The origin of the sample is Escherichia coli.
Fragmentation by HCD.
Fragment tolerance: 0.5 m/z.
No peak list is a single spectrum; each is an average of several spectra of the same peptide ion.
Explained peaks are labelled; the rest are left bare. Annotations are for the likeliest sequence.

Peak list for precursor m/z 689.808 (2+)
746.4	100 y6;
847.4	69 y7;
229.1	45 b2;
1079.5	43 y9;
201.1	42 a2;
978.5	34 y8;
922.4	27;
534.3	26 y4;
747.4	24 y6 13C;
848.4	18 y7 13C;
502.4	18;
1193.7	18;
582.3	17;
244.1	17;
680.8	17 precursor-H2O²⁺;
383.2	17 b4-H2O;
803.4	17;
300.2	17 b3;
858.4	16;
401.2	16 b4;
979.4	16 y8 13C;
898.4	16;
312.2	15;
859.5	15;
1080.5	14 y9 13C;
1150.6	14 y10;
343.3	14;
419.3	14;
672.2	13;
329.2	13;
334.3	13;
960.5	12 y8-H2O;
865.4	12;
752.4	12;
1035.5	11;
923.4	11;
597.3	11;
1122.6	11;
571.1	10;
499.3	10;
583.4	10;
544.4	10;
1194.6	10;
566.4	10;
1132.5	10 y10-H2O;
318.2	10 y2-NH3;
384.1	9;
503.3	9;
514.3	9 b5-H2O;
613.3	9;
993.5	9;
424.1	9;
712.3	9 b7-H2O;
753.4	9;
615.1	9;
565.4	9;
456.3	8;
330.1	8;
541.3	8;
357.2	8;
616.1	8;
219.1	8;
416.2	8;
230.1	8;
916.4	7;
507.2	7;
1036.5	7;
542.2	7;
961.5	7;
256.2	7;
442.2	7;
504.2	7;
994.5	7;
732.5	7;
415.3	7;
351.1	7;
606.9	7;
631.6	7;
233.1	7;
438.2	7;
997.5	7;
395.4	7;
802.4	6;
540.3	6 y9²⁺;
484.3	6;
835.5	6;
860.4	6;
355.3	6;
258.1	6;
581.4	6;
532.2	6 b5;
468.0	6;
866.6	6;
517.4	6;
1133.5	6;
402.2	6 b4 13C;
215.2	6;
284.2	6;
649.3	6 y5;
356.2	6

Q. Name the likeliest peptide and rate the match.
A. DLATMTPDQAC[Carbamidomethyl]R (99%)

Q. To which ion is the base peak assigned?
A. m/z 746.4, ion y6, the last 6 residues (PDQACR), charge 1+.

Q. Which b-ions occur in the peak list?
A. b2, b3, b4 and b5.

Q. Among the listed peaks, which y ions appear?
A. y4, y5, y6, y7, y8, y9 and y10.

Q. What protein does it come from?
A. 1-deoxy-D-xylulose 5-phosphate reductoisomerase (dxr, P45568), residues 197 to 208.